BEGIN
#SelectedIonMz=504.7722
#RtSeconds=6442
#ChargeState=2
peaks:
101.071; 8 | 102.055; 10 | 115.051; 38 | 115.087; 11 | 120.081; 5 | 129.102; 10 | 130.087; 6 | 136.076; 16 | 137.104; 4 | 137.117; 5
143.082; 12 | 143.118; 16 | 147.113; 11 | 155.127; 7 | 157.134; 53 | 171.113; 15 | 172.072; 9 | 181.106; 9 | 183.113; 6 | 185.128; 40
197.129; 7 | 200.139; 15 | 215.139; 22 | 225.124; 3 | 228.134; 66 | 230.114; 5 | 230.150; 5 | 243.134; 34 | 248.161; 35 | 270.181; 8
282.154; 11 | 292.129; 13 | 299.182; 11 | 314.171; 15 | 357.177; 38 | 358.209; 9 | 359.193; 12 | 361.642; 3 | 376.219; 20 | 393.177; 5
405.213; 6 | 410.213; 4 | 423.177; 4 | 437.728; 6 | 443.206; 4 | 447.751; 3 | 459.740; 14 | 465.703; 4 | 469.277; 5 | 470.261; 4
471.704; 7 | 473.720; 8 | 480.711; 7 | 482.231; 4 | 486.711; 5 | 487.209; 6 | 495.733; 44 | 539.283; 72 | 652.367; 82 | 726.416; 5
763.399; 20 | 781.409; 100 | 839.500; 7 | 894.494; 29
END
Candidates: {"(carb)-ALEIYQTK": 0.99}
PTMs: carbamylation on the N-terminus; Elemental formula: C45H73N11O15; Monoisotopic mass: 1007.5288 Da; Precursor error: +1.1 ppm; Source protein: Kinesin light chain 1 (KLC1, Q07866); Residues: 365-372; Measured neutral mass: 1007.530 Da; Order taken from the database: none
Assignments: imm. Q = 101.071; imm. E = 102.055; b1 = 115.051; y1-18 = 129.102; y1-17 = 130.087; imm. Y = 136.076; y1 = 147.113; a2 = 200.139; int. LE-28 = 215.139; int. LE-18 = 225.124; b2 = 228.134; int. QT = 230.114; y2-18 = 230.150; int. LE = 243.134; y2 = 248.161; int. YQ = 292.129; b3 = 357.177; y3-18 = 358.209; y3-17 = 359.193; y3 = 376.219; int. YQT = 393.177; int. IYQ = 405.213; y7^2 = 447.751; b4 = 470.261; y4 = 539.283; y5 = 652.367; y6-18 = 763.399; y6 = 781.409; y7 = 894.494

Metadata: Origin (species): Homo sapiens. Conditions of this sample: material: cells; strain: 143B.TK- and its rho0 derivative (mixed); method: SILAC labelling, Q Exactive; silac mix: rho0 cells versus parental 143B.TK- cells. Protease: trypsin. Fragmentation method: HCD.